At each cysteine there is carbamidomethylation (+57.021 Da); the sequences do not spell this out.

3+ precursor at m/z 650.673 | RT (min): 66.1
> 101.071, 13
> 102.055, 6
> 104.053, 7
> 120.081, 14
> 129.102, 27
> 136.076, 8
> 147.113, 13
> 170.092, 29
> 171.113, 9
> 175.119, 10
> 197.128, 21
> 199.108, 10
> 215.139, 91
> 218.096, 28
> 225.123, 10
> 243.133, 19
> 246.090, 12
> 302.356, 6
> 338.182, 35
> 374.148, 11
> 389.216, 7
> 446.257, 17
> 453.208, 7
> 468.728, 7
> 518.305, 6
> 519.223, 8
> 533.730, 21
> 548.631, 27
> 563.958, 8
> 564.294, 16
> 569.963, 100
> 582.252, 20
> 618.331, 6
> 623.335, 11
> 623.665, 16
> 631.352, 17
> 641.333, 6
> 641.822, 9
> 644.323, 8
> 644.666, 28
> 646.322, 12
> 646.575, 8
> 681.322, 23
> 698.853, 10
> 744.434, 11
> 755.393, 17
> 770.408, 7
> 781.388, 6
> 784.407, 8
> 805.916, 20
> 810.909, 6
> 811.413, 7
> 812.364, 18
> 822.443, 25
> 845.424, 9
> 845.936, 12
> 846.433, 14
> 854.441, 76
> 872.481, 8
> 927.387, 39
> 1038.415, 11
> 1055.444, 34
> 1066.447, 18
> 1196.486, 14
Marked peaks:
147.113  y1 +K
389.216  y3 +NQ
631.352  y5 +NK
744.434  y6 +L
446.257  y7^2+ +F
698.853  y11^2+
755.393  y12^2+ +L
805.916  y13^2+ +T
854.441  y14^2+ +P
569.963  y14^3+
243.133  b2 +EL
129.102  y1-18
822.443  y14-64^2+
845.424  y14-18^2+
845.936  y14-17^2+
225.123  b2-18
102.055  a1
215.139  a2
644.666  precursor-18^3+
101.071  imm Q
104.053  imm M
120.081  imm F
846.433  y14-17^2+ iso1
Putative peptide: ELPTLKDM[Oxidation]DFLNKNQK
P(correct): 0.99
Chemical formula: C85H140N22O28S
Bond coverage: 9 of 15
Protein's organism: Homo sapiens
Residues the ladder does not order: E1-L2, K6-D9, N12-K13, N14-Q15

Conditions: In terms of species, the sample is from Homo sapiens. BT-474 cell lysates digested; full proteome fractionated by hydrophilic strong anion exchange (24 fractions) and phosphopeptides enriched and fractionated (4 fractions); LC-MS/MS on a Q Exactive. Conditions of this sample: material: cultured breast cancer cells. The digestion used trypsin. Fragmented by HCD.